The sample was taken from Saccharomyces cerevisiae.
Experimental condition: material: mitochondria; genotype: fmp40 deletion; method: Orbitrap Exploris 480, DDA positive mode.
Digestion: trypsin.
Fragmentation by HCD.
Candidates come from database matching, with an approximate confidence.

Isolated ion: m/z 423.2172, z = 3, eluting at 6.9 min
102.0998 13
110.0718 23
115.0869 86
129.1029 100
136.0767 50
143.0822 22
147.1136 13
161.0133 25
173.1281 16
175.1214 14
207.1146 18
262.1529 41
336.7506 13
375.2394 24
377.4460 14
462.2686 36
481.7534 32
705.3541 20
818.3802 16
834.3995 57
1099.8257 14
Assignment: AAYKEENSISR - near certain, 99%
Modifications: none
Mass error: +7.4 ppm
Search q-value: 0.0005
Protein's organism: Saccharomyces cerevisiae
Peak identities: 115.09 = a2, 136.08 = Imm-Y, 143.08 = b2, 175.12 = y1, 262.15 = y2, 375.24 = y3, 462.27 = y4, 481.75 = y8²⁺, 705.35 = y6, 834.40 = y7